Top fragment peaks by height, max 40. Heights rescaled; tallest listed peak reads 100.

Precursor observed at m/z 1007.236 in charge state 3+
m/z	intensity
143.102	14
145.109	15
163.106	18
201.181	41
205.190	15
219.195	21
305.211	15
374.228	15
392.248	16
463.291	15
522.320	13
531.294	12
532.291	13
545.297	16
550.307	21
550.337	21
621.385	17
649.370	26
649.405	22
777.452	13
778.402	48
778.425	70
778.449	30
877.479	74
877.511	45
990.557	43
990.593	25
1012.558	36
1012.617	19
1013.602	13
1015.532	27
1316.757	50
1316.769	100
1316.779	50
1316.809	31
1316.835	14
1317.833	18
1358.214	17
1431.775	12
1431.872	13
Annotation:
545.30 → y4
1316.78 → y8
1431.78 → y9 +D
1015.53 → y15^2
392.25 → b1 +[iTRAQ8plex]-S
550.31 → b3 +AS
649.37 → b4 +V
778.43 → b5 +E
877.48 → b6 +V
990.59 → b7 +I
532.29 → b3-H2O
1358.21 → b20-NH3^2
522.32 → a3
621.39 → a4
305.21 → intact tag
Putative peptide: [iTRAQ8plex]-SASVEVIPVSAEDDPK[iTRAQ8plex]IEEQLR
Probability: 0.90
PTMs: an iTRAQ 8-plex tag on the N-terminus and an iTRAQ 8-plex tag on K16; Elemental formula: C117[13C]14H219N33[15N]2O45; Calculated mass: 3018.6335 Da; Intensity explained: 38%; Backbone bonds with an ion: 9 of 21

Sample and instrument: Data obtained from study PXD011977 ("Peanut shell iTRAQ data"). The biological material was derived from Arachis hypogaea. Experimental condition: run type: fraction series; material: shell; extract: high-pH reversed-phase peptide fraction; itraq channels: mixed treatment conditions. The digestion used trypsin. Acquired on TripleTOF 5600.